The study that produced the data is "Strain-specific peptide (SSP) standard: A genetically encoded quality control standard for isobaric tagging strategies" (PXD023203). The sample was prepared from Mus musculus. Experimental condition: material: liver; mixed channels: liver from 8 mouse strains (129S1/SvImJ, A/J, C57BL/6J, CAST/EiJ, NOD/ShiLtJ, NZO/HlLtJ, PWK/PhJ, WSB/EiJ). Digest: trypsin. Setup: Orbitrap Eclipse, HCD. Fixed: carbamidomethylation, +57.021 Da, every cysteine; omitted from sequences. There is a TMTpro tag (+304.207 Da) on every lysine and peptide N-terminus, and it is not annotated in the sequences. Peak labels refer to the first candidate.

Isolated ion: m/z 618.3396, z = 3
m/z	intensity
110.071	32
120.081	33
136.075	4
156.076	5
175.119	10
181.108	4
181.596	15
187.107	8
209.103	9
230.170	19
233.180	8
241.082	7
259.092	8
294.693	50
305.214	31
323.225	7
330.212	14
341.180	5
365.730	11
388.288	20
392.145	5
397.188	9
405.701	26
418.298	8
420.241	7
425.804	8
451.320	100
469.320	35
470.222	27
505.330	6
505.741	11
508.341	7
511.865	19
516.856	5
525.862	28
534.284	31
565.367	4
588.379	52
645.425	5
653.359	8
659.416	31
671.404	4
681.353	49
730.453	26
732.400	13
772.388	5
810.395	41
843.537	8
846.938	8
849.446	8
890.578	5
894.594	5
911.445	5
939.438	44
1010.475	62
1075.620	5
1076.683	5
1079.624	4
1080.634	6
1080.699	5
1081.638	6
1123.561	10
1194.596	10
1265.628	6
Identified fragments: y1 +K at 451.32 | y2 +H at 588.38 | y2^2+ at 294.69 | y3 +A at 659.42 | y3^2+ at 330.21 | y4 +A at 730.45 | y4^2+ at 365.73 | y5 +L at 843.54 | b1 +S[Formyl] at 420.24 | b2 +N at 534.28 | b3 +F at 681.35 | b4 +E at 810.40 | b5 +E at 939.44 | b6 +A at 1010.48 | b7 +L at 1123.56 | b8 +A at 1194.60 | b9 +A at 1265.63 | a3 at 653.36 | a5 at 911.45 | int(AH-CO) at 181.11 | int(AH) at 209.10 | int(EE-H2O) at 241.08 | int(EE) at 259.09 | Imm-H at 110.07 | Imm-F at 120.08 | whole tag at 305.21
Best hit: S[Formyl]NFEEALAAHK (prob. 90%)
PTMs: formylation on S1 | Calculated monoisotopic mass: 1851.9976 Da | Explained intensity: 64% | Bond coverage: 10 of 10 | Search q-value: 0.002 | Protein match: Protein disulfide-isomerase (P4hb, P09103) | Location: 34-44 | Organism: Mus musculus | Stretches of unproven order: none